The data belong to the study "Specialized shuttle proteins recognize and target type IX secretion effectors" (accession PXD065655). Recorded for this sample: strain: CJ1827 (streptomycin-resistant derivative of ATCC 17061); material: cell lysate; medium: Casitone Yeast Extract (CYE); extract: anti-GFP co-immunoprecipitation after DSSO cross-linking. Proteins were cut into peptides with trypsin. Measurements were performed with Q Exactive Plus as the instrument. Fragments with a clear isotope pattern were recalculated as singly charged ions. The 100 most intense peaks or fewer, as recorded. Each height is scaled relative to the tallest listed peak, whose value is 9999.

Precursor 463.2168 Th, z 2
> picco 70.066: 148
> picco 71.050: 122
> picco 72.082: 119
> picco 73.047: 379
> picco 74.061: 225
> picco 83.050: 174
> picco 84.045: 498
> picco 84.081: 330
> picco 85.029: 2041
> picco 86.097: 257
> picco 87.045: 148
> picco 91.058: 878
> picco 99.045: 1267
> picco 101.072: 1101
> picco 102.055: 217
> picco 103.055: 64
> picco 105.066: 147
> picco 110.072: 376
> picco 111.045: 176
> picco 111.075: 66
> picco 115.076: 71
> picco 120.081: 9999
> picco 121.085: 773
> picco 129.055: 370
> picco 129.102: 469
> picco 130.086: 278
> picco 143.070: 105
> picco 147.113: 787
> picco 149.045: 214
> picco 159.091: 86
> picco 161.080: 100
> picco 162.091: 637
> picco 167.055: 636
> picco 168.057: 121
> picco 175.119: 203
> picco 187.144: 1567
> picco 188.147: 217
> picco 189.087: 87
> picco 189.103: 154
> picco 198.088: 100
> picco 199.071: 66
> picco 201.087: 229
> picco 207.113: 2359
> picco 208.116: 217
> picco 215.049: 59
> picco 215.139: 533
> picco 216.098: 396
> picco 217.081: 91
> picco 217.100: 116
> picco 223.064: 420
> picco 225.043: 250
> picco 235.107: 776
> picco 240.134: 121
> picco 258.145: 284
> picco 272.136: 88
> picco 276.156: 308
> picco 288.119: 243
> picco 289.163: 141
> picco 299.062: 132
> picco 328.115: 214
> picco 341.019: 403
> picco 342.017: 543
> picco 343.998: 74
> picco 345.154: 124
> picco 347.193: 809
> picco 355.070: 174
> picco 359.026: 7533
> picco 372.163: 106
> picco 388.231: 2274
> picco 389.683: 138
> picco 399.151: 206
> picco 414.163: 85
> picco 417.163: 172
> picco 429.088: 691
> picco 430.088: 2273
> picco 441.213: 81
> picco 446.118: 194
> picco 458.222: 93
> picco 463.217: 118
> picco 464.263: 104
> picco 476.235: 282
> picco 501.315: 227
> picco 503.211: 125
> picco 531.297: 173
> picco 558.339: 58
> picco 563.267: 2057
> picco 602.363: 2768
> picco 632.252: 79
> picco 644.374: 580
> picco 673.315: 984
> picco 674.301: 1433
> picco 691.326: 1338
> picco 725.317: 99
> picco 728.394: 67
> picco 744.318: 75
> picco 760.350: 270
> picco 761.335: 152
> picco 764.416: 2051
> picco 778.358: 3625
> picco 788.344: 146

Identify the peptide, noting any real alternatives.
FSQSEAEK - secure, 99%

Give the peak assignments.
84.045 imm. E-H2O, 84.081 imm. K-NH3, 101.072 imm. Q, 102.055 imm. E, 120.081 imm. F, 121.085 imm. F isotope, 129.102 y(1)-H2O, 130.086 y(1)-NH3, 147.113 y(1), 189.087 int(SE-CO), 198.088 int(SQ-H2O), 199.071 int(SE-H2O), 201.087 int(EA), 207.113 a(2), 208.116 a(2) isotope, 216.098 int(SQ), 217.081 int(SE), 217.100 int(SQ) isotope, 235.107 b(2), 258.145 y(2)-H2O, 276.156 y(2), 288.119 int(SEA), 345.154 b(3)-H2O, 347.193 y(3), 389.683 y(7)++, 417.163 int(SEAE), 458.222 y(4)-H2O, 463.217 parent++, 476.235 y(4), 563.267 y(5), 673.315 y(6)-H2O, 674.301 y(6)-NH3, 691.326 y(6), 760.350 y(7)-H2O, 761.335 y(7)-NH3, 778.358 y(7)

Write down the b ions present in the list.
b2.

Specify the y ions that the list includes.
y1, y2, y3, y4, y5, y6 and y7.